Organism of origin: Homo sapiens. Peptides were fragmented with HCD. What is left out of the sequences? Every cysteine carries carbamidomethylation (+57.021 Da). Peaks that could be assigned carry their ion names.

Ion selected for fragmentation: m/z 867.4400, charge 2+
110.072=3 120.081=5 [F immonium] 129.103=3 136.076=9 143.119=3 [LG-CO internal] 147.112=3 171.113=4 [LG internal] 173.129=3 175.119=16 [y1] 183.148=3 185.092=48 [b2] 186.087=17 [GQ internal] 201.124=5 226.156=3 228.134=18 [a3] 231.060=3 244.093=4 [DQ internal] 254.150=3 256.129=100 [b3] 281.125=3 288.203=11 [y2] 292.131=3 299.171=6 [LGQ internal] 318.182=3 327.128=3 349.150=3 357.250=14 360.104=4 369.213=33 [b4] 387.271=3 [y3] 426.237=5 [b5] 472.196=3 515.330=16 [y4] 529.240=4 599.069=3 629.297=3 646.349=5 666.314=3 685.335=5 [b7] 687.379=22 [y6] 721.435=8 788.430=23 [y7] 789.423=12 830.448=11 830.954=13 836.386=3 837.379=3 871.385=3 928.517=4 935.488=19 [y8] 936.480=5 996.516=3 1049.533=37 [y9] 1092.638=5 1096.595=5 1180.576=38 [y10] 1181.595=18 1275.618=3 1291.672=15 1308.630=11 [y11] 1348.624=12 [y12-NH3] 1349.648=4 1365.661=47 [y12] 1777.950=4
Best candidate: (+42.01)-AAALGQMNFTGDQVLR (very strong)
PTMs: acetylation on the N-terminus; Chemical formula: C74H120N22O24S; Error: +5.1 ppm; Cleavages seen: 13 of 15; Taxon: Homo sapiens